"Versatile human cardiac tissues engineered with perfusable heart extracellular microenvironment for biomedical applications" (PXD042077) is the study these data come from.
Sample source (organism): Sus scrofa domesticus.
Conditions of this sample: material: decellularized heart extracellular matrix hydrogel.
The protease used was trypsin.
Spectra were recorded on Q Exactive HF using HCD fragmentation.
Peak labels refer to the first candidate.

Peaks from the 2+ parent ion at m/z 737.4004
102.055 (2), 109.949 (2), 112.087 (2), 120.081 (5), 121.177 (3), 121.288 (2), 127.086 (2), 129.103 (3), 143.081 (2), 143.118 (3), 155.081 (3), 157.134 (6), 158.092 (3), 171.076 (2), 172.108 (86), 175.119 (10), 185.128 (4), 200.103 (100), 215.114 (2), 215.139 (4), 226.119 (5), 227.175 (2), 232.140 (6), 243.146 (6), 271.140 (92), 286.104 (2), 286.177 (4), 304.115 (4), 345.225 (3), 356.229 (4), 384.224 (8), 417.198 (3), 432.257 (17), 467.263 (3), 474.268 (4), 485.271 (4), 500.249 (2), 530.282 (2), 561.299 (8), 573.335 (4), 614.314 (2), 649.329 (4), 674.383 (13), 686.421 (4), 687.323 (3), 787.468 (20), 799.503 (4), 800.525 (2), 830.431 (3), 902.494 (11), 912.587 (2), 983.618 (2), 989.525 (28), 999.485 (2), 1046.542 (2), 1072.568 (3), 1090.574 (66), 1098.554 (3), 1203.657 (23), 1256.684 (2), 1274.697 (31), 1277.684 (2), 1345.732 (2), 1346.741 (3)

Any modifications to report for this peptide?
Yes, the peptide is modified: carbamidomethylation on the N-terminus.

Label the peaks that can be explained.
175.12 (y1), 232.14 (y2), 345.23 (y3), 432.26 (y4), 561.30 (y5), 674.38 (y6), 787.47 (y7), 902.49 (y8), 989.53 (y9), 1090.57 (y10), 1203.66 (y11), 1274.70 (y12), 1345.73 (y13), 200.10 (b2), 271.14 (b3), 384.22 (b4), 485.27 (b5), 158.09 (y1-NH3), 215.11 (y2-NH3), 1072.57 (y10-H2O), 1256.68 (y12-H2O), 467.26 (b5-H2O), 172.11 (a2), 243.15 (a3), 356.23 (a4), 143.08 (int AA), 157.13 (int AI-CO), 185.13 (int AI), 215.14 (int IT), 227.18 (int IL), 286.10 (int TSD-H2O), 286.18 (int AIT), 304.12 (int TSD), 417.20 (int ITSD), 102.06 (immonium E), 112.09 (immonium R-NH3), 1346.74 (y13 isotope)

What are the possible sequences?
(cam)-AAAITSDILESLGR
Certainty: high, 85%

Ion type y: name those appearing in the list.
y1, y2, y3, y4, y5, y6, y7, y8, y9, y10, y11, y12 and y13.

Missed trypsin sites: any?
It has none.

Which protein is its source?
Periostin (POSTN, A0A8D1DPX1), residues 252 to 265; it is shared, with other genes numbering 4.